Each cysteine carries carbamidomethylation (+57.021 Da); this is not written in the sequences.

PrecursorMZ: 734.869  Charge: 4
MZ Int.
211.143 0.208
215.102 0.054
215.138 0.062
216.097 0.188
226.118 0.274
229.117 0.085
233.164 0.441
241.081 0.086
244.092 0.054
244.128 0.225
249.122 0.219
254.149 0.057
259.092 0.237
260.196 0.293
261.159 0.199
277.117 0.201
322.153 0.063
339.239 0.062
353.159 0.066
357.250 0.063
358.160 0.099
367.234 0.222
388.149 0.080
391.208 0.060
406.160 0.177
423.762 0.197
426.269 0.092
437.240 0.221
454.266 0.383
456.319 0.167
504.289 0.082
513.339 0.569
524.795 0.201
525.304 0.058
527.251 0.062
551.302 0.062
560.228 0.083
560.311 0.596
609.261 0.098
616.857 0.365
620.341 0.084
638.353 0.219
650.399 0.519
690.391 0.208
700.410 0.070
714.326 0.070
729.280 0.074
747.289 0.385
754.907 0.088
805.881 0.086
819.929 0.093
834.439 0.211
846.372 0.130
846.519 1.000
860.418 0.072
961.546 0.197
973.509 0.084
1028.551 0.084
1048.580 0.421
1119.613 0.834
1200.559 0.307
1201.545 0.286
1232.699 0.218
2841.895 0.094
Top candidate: DKPIPSWSSSDVEEFIASDPVHGPVLK (confidence 99%)
Modified residues: none
Chemical formula: C133H202N32O43
Explained intensity: 80%
Bond coverage: 15 of 26
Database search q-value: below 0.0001
Residues the ladder does not order: D1-K2, P3-I4, P5-S6, W7-D11, V12-E13, P20-V21, P24-V25, L26-K27
Annotation: 211.143 int PI, 215.102 int DV, 226.118 b2-18, 229.117 int VE, 233.164 int FI-28, 241.081 int EE-18, 244.128 b2, 249.122 int EF-28, 254.149 int GPV, 259.092 int EE, 260.196 y2, 261.159 int FI, 277.117 int EF, 339.239 int KPI, 358.160 int VEE, 367.234 int GPVL, 388.149 int EEF-18, 391.208 int PVHG, 406.160 int EEF, 423.762 y8^2, 426.269 a4, 437.240 b4-17, 454.266 b4, 456.319 y4, 513.339 y5, 524.795 y10^2, 551.302 y11-18^2, 560.311 y11^2, 616.857 y12^2, 620.341 b6-18, 638.353 b6, 650.399 y6, 690.391 y13^2, 754.907 y14^2, 846.519 y8, 961.546 y9, 1048.580 y10, 1119.613 y11, 1200.559 b11, 1232.699 y12

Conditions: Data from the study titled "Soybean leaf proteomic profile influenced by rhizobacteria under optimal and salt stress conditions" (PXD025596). Origin (species): Glycine max. The sample: material: leaf; setting: growth chamber, vermiculite; time: 28 days after planting. Peptides were produced with trypsin as the protease. These spectra were measured on Q Exactive HF.